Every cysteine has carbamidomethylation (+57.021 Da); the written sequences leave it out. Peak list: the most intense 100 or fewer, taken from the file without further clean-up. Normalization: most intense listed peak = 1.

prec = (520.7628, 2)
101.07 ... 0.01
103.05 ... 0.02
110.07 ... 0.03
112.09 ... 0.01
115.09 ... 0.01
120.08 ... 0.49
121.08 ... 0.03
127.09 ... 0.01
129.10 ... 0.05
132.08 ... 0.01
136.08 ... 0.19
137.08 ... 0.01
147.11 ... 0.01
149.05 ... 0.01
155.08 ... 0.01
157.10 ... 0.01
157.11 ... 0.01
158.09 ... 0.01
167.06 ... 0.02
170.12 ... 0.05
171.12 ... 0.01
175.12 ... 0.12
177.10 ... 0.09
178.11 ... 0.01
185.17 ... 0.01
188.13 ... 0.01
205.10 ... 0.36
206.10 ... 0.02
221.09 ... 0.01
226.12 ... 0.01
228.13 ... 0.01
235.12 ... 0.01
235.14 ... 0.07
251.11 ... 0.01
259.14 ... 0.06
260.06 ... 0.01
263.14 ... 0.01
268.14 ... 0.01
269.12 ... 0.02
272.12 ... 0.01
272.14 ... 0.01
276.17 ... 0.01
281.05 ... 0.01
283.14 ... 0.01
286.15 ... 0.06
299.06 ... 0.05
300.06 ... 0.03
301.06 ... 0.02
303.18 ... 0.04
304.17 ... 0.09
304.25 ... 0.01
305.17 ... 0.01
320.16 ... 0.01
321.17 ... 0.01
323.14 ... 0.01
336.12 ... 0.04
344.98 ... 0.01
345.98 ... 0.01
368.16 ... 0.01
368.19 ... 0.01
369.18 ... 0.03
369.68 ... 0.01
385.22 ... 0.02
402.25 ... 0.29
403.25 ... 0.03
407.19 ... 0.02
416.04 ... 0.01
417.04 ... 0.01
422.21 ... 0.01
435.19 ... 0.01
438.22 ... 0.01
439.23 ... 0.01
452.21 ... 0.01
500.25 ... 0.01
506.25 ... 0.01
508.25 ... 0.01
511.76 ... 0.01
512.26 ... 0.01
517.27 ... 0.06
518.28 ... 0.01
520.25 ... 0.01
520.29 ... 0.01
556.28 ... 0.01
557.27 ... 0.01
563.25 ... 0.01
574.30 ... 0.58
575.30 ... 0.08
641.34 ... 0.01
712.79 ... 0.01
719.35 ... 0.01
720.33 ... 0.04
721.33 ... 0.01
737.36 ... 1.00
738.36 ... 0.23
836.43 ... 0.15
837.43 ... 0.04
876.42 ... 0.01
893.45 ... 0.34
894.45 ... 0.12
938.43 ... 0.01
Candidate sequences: {"FGVYGDVQR": "firm"}
Modifications: none; Formula: C47H69N13O14; Calculated mass: 1039.5087 Da; Intensity explained: 88%; Residues the ladder does not order: none
Assigned peaks: 101.07 immonium Q, 112.09 immonium R-17, 120.08 immonium F, 121.08 immonium F+i, 129.10 internal GV-28, 136.08 immonium Y, 137.08 immonium Y+i, 157.10 internal GV, 157.11 y1-18, 158.09 y1-17, 175.12 y1, 177.10 a2, 178.11 a2+i, 205.10 b2, 206.10 b2+i, 221.09 internal YG, 228.13 internal VQ, 235.14 internal VY-28, 263.14 internal VY, 272.12 internal GDV, 276.17 a3, 303.18 y2, 304.17 b3, 305.17 b3+i, 320.16 internal GVY, 336.12 internal YGD, 369.18 y6(2+), 369.68 y6(2+)+i, 385.22 y3-17, 402.25 y3, 403.25 y3+i, 435.19 internal VYGD, 438.22 y8-18(2+), 500.25 y4-17, 511.76 p-18(2+), 512.26 p-18(2+)+i, 517.27 y4, 518.28 y4+i, 556.28 y5-18, 557.27 y5-17, 574.30 y5, 575.30 y5+i, 719.35 y6-18, 720.33 b7-18, 721.33 b7-18+i, 737.36 y6, 738.36 y6+i, 836.43 y7, 837.43 y7+i, 876.42 y8-17, 893.45 y8, 894.45 y8+i

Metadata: Origin (species): Homo sapiens. Conditions of this sample: strain: HEK293; material: cells; fraction: 13. Dissociation method: HCD.